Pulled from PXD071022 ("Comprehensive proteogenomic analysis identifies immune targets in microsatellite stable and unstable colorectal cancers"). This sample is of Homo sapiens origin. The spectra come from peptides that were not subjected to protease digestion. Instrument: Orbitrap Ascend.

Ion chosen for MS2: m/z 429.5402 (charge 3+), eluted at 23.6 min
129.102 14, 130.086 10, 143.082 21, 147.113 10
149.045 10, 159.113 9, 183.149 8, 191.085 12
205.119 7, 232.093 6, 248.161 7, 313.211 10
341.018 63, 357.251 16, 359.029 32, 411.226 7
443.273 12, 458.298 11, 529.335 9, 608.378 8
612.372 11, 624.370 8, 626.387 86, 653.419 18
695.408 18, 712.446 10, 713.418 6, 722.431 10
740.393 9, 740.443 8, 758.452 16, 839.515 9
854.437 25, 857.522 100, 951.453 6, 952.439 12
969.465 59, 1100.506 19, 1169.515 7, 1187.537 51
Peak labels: 129.10 is y1-H2O | 130.09 is y1-NH3 | 147.11 is y1 | 159.11 is a2 | 248.16 is y2 | 411.23 is y3 | 740.39 is y6 | 854.44 is y7 | 951.45 is y8-H2O | 952.44 is y8-NH3 | 969.47 is y8 | 1100.51 is y9 | 1187.54 is y10
Assignment: VSMDNSNKYTK
Assignment confidence: secure, 99%
Theoretical neutral mass: 1285.5973 Da; Cleavages seen: 8 of 10; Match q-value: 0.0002; Organism: Homo sapiens; Precursor neutral mass: 1285.599 Da; Residues whose order the peaks leave open: S6-K8
Looks chimeric with: SGSPATPLK/2 at m/z 429.24, with 232.09 is b3 | 357.25 is y3 | 458.30 is y4 | 529.34 is y5 | 626.39 is y6 | 713.42 is y7